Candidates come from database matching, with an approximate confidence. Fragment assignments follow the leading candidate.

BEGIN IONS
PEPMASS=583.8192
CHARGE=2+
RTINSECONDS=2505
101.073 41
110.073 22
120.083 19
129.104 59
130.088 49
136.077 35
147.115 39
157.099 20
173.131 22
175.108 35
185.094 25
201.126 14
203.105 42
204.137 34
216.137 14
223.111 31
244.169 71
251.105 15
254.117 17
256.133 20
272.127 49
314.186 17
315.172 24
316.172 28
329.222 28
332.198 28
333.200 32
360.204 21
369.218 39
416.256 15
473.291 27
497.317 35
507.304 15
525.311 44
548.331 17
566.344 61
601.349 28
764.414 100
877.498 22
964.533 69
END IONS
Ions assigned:
101.073 immonium Q
136.077 immonium Y
175.108 a2+
185.094 b2-H2O+
203.105 b2+
272.127 b3-H2O+
360.204 y3+
473.291 y4+
601.349 y5+
764.414 y6+
877.498 y7+
964.533 y8+
Proposed sequence: TTSIYQLANR
Assignment confidence: 99%
Matched intensity: 38%; Bond coverage: 6 of 9; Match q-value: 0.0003; Neutral mass: 1165.624 Da

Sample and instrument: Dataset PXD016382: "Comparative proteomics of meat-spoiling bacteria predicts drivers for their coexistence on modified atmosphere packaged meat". Recorded for this sample: material: bacterial cells; medium: meat simulation medium; time: exponential growth phase. Digest: trypsin. Recorded with HCD fragmentation (instrument: Q Exactive HF-X).